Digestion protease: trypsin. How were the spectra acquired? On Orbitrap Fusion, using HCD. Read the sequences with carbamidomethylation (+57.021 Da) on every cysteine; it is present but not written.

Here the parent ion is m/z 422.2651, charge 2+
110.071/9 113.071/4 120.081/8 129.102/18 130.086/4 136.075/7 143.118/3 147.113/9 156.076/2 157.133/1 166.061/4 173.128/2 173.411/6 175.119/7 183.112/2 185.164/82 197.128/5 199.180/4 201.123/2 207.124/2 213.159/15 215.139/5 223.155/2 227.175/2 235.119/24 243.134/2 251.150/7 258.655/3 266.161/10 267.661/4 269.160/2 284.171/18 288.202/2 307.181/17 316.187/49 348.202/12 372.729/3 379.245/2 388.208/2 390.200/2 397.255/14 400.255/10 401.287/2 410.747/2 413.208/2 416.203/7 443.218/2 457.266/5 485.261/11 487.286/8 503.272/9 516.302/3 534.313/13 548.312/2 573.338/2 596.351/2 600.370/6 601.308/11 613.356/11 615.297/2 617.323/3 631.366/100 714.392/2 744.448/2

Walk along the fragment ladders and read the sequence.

The uncharged mass of the precursor at m/z 422.2651 (2+) is 842.516 Da.

The y series is read from the C-terminus and starts from water plus a proton (19.018):
y1 147.113: +128.095 = K
y2 284.171: +137.058 = H
y3 397.255: +113.084 = L/I
y4 534.313: +137.058 = H
y5 631.366: +97.053 = P
y6 744.448: +113.082 = L/I
From the last y ion to the intact peptide (MH+): 99.07 = V

The matching peptide is VIPHIHK; 842.513 Da is its calculated mass. Caveat: nothing in these steps tells L from I.

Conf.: 0.98
Fragment ions:
imm H 110.071
y1-H2O 129.102
y1-NH3 130.086
y1 147.113
a2 185.164
internal-PH-CO 207.124
b2 213.159
internal-HI-CO 223.155
internal-PH 235.119
internal-HI 251.150
y2-H2O 266.161
y4^2+ 267.661
y2 284.171
y5^2+ 316.187
internal-IPH 348.202
y6^2+ 372.729
y3-H2O 379.245
internal-HIH 388.208
y3 397.255
internal-PHIH 485.261
y4-H2O 516.302
y4 534.313
y5 631.366
y6 744.448